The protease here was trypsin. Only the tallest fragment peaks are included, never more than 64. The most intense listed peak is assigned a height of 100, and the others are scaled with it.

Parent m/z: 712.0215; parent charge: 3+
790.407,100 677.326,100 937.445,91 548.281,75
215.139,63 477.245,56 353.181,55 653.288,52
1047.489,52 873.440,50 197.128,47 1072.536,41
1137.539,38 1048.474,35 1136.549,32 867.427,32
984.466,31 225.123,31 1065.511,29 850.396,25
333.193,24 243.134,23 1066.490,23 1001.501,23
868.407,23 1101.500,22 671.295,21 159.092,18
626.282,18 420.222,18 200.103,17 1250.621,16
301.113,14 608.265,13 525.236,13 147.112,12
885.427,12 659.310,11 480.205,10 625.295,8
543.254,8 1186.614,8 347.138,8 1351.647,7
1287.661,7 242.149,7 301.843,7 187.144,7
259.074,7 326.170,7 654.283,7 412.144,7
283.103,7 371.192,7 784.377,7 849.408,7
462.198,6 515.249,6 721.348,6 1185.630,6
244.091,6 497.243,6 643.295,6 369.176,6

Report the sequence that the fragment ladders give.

With m/z 712.0215 and charge 3+, the precursor has a neutral mass of 2133.043 Da.

y ladder as read from the C-terminus, with water plus a proton (19.018) as the base:
y1 147.112: +128.094 = K
y2 333.193: +186.081 = W
y3 420.222: +87.029 = S
y4 477.245: +57.023 = G
y5 548.281: +71.036 = A
y6 677.326: +129.045 = E
y7 790.407: +113.081 = L/I
y8 937.445: +147.038 = M(+15.99)
y9 1065.511: +128.066 = Q
y10 1136.549: +71.038 = A
Whole peptide (MH+) minus the last y ion: 997.50 = a stretch that the mass alone does not identify

Reading from the N-terminal end, the b series starts at a proton (1.007):
b2 243.134: +242.127 = possibly E + L/I, or K + N
b3 371.192: +128.058 = Q
b ion 671.295: +300.103 = possibly H + Y, or N + W
b ion 784.377: +113.082 = L/I
b ion 885.427: +101.050 = T

From b 885.427, y 1136.549 and the neutral mass: 113.08 = L/I

From these steps alone: <gap 242.127>Q<gap 300.103>LTLAQM[+15.9949]LEAGSWK. L is written for L/I.

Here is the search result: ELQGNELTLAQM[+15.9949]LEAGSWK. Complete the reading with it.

242.127 = EL (calculated 242.127)
300.103 = GNE (calculated 300.107)
Whole peptide: calculated 2133.041 Da, measured 2133.043.

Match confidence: confident
Peak labels:
m/z 147.112: y1
m/z 159.092: Imm-W
m/z 200.103: int. AQ
m/z 215.139: a2
m/z 225.123: b2-H2O
m/z 242.149: int. LQ
m/z 243.134: b2
m/z 244.091: int. NE
m/z 283.103: int. GNE-H2O
m/z 301.113: int. GNE
m/z 333.193: y2
m/z 347.138: int. AQM[+15.9949]
m/z 353.181: b3-H2O
m/z 371.192: b3
m/z 420.222: y3
m/z 477.245: y4
m/z 525.236: b5-NH3
m/z 548.281: y5
m/z 653.288: b6-H2O
m/z 654.283: b6-NH3
m/z 659.310: y6-H2O
m/z 671.295: b6
m/z 677.326: y6
m/z 784.377: b7
m/z 790.407: y7
m/z 867.427: b8-H2O
m/z 868.407: b8-NH3
m/z 873.440: y16-H2O²⁺
m/z 885.427: b8
m/z 937.445: y8
m/z 1001.501: y9-CH4SO
m/z 1047.489: y9-H2O
m/z 1048.474: y9-NH3
m/z 1065.511: y9
m/z 1072.536: y10-CH4SO
m/z 1136.549: y10
m/z 1185.630: y11-CH4SO